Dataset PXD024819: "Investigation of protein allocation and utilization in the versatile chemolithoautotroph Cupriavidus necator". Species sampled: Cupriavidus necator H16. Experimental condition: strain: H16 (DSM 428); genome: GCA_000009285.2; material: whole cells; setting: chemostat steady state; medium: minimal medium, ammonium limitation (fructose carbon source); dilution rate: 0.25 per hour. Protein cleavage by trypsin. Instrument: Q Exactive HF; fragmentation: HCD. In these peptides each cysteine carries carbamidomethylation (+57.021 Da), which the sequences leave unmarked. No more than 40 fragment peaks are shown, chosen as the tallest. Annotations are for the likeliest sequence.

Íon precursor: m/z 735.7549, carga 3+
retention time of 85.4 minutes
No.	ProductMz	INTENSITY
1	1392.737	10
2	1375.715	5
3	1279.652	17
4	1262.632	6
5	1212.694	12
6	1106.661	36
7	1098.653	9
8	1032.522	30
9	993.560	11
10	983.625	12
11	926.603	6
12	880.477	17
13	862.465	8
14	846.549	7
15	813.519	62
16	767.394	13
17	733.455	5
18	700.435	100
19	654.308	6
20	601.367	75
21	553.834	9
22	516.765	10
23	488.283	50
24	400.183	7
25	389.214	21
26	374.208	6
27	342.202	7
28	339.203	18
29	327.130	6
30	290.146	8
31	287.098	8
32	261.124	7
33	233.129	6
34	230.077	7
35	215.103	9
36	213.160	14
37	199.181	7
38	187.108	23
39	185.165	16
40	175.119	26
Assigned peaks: y1 = 175.119 | y2 = 290.146 | y3 = 389.214 | y4 = 488.283 | y5 = 601.367 | y6 = 700.435 | y7 = 813.519 | y8 = 926.603 | y9 = 983.625 | y10 = 1098.653 | y11 = 1212.694 | b2 = 215.103 | b7 = 654.308 | b8 = 767.394 | b9 = 880.477 | b10 = 993.560 | b13 = 1279.652 | b14 = 1392.737 | b9-H2O = 862.465 | b13-NH3 = 1262.632 | b14-NH3 = 1375.715 | a2 = 187.108 | int(IV-CO) = 185.165 | int(IV) = 213.160 | int(ND) = 230.077 | int(NDG) = 287.098 | int(GPGD) = 327.130 | int(DLL) = 342.202 | int(LNDG) = 400.183
Candidates:
1. DVGPGDLLLLNDGLIVLVVDR | 0.99
Monoisotopic mass: 2204.2416 Da | Intensity explained: 80% | Protein: Pyruvate kinase (pyk1, Q0KE55) | Location: 115-135 | Taxon: Cupriavidus necator